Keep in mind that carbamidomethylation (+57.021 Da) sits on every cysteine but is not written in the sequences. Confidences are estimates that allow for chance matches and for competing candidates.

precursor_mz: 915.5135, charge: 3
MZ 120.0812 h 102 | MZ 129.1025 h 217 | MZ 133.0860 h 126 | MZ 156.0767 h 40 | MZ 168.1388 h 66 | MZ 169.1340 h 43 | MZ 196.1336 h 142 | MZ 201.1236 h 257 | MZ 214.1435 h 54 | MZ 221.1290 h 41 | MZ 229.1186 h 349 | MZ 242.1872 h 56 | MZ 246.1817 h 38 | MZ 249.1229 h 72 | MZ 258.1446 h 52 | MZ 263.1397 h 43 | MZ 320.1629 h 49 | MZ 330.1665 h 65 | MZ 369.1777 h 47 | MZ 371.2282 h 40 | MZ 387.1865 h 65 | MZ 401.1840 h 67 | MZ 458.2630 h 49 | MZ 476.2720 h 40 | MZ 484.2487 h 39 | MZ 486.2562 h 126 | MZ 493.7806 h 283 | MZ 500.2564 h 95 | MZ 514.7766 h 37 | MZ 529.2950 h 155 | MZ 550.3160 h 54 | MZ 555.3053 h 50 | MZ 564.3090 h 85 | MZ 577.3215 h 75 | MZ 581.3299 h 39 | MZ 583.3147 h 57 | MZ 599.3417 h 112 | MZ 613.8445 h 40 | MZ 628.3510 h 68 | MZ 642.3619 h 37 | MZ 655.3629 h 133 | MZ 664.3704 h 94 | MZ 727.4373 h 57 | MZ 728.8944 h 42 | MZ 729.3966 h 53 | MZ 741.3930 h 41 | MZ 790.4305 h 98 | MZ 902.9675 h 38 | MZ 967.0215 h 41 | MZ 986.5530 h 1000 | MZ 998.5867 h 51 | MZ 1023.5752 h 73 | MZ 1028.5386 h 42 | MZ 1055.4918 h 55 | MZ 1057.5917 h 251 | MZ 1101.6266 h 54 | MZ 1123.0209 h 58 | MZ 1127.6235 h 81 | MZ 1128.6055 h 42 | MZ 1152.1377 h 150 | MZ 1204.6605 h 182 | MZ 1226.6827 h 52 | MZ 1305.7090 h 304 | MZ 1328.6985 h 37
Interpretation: GRVETGVLKPGM(ox)VVTFAPVNVTTEVK
Confidence: almost certain
Molecular formula: C122H206N32O37S | Calculated monoisotopic mass: 2743.4942 Da | Precursor error: +8.9 ppm | Explained intensity: 67% | Backbone bonds with an ion: 12 of 25 | Observed mass: 2743.519 Da | Order not shown by the fragments: G1-E4, G6-V7, K9-V14, P18-V19, N20-V21, T23-E24, V25-K26
Fragment ions:
m/z 120.0812: immonium F
m/z 129.1025: y1-H2O
m/z 201.1236: int(VT)
m/z 221.1290: int(TF-CO)
m/z 229.1186: int(VE)
m/z 242.1872: int(LK)
m/z 246.1817: y2
m/z 249.1229: int(TF)
m/z 258.1446: int(TGV)
m/z 263.1397: b5-H2O^2
m/z 320.1629: int(TFA)
m/z 330.1665: int(VET)
m/z 371.2282: int(TGVL)
m/z 387.1865: int(VETG)
m/z 401.1840: int(PGM(ox)V)
m/z 458.2630: y4-H2O
m/z 476.2720: y4
m/z 493.7806: y9^2
m/z 500.2564: int(PGM(ox)VV)
m/z 529.2950: y10^2
m/z 577.3215: y5
m/z 790.4305: y7
m/z 967.0215: y18^2
m/z 986.5530: y9
m/z 1023.5752: y19^2
m/z 1057.5917: y10
m/z 1101.6266: y21^2
m/z 1152.1377: y22^2
m/z 1204.6605: y11
m/z 1305.7090: y12

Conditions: Sample origin: Homo sapiens. The sample: extract: multidrug inhibitor bead kinase enrichment; method: 2 m monolithic silica-C18 column, Q Exactive. Method used for fragmentation: HCD.